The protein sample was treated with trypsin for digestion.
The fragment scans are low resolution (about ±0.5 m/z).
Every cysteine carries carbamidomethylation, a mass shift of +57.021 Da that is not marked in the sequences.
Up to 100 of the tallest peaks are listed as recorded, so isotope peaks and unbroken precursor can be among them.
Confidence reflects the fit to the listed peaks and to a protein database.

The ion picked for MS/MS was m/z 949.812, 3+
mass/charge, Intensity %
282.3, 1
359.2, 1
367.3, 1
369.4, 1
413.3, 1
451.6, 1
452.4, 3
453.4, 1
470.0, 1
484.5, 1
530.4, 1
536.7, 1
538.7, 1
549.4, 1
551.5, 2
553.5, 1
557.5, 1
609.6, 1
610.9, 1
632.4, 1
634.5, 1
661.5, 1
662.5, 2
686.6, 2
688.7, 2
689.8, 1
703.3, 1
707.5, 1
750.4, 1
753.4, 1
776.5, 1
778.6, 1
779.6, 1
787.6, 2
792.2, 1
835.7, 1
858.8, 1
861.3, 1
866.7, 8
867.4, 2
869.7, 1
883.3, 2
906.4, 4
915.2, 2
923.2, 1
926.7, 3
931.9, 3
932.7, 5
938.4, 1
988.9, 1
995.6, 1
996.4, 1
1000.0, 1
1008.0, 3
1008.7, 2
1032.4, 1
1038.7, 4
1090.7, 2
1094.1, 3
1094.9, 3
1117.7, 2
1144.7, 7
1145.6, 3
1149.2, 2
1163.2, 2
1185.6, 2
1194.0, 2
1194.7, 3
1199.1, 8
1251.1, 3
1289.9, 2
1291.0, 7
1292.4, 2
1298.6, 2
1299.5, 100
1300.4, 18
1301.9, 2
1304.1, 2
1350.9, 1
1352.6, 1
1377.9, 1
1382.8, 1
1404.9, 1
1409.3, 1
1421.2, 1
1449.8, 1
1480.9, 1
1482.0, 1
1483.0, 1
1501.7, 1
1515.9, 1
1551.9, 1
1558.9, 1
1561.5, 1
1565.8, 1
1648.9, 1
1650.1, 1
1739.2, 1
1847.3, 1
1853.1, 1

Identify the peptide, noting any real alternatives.
1) LHPLVTTAYNADFDGDQMAVHVPLSK[+8.0142] | 0.99

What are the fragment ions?
1299.5 is y24++, 866.7 is y24+++, 1144.7 is y21++, 452.4 is y4, 1094.1 is y20++, 1251.1 is y23++, 1008.0 is y18++, 926.7 is y17++, 1149.2 is b21++, 453.4 is y4 isotope

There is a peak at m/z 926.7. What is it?
The peak at m/z 926.7 is y17++: the last 17 residues (NADFDGDQMAVHVPLSK), charge 2+.

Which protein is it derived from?
DNA-directed RNA polymerase subunit beta' (rpoC, P0C1T4), residues 438 to 463; number of other genes with the same peptide: 2.